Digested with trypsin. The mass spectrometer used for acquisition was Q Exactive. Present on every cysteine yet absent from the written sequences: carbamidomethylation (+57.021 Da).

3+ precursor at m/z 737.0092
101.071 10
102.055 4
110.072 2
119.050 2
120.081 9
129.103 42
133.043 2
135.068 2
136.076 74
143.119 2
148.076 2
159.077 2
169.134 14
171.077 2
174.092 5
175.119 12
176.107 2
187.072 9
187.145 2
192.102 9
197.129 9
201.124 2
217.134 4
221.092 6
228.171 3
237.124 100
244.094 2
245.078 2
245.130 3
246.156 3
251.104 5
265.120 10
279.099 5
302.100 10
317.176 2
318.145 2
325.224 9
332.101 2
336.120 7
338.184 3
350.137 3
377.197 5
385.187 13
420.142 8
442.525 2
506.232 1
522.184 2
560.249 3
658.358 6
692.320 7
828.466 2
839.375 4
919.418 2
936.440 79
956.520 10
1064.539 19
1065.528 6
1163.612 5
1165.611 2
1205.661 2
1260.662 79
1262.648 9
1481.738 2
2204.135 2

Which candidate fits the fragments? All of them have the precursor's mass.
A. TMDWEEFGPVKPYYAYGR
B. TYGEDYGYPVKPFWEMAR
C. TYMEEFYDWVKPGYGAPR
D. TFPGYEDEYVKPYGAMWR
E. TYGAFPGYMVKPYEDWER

Candidate B.

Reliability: very strong
Peak labels: Imm-E = 102.055 | Imm-F = 120.081 | Imm-Y = 136.076 | int. GE-28 = 159.077 | int. PV-28 = 169.134 | y1 = 175.119 | int. GE = 187.072 | int. PV = 197.129 | int. PF-28 = 217.134 | int. YG = 221.092 | int. VK = 228.171 | a2 = 237.124 | int. ED = 245.078 | int. PF = 245.130 | y2 = 246.156 | int. DY-28 = 251.104 | b2 = 265.120 | int. DY = 279.099 | int. GED = 302.100 | int. GYP = 318.145 | int. PVK = 325.224 | int. DYG = 336.120 | int. YGE = 350.137 | y3 = 377.197 | y4 = 506.232 | int. PFWE = 560.249 | y5 = 692.320 | y6 = 839.375 | y7-17 = 919.418 | y7 = 936.440 | y8 = 1064.539 | y9 = 1163.612 | y10 = 1260.662